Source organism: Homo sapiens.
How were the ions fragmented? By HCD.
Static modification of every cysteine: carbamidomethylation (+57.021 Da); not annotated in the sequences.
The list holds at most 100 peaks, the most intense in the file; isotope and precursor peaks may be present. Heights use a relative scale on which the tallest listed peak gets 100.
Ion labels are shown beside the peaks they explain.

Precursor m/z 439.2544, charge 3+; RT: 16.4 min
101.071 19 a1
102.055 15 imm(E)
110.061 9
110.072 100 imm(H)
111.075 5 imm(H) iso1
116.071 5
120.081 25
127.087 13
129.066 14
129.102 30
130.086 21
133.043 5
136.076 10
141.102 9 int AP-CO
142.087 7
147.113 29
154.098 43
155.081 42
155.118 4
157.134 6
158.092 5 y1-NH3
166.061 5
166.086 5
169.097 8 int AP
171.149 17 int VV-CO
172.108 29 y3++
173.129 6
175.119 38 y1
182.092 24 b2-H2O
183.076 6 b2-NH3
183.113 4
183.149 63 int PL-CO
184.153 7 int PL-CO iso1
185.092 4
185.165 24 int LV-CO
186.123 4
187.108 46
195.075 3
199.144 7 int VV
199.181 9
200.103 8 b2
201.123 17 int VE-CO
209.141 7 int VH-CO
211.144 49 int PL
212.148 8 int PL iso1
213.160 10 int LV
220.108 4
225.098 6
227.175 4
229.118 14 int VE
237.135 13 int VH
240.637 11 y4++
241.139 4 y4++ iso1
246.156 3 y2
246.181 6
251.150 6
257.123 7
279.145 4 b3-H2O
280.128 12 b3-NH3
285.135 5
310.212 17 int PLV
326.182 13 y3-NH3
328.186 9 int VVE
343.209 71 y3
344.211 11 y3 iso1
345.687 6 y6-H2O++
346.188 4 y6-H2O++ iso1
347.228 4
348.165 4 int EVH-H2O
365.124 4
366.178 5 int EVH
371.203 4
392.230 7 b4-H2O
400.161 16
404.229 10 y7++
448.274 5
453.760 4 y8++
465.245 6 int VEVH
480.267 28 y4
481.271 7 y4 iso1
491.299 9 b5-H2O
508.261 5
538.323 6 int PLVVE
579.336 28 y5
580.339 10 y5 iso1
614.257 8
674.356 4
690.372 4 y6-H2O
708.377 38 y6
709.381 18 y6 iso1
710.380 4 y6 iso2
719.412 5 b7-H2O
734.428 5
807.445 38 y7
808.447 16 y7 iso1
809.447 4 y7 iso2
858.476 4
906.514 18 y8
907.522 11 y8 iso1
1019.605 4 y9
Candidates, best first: {"QAPLVVEVHPAR": 0.99}
Formula: C59H98N18O16
Monoisotopic mass: 1314.7408 Da
Mass error: +0.4 ppm
Explained intensity: 68%
Bond coverage: 10 of 11
Protein's organism: Homo sapiens
Observed mass: 1314.741 Da
Order taken from the database: Q1-A2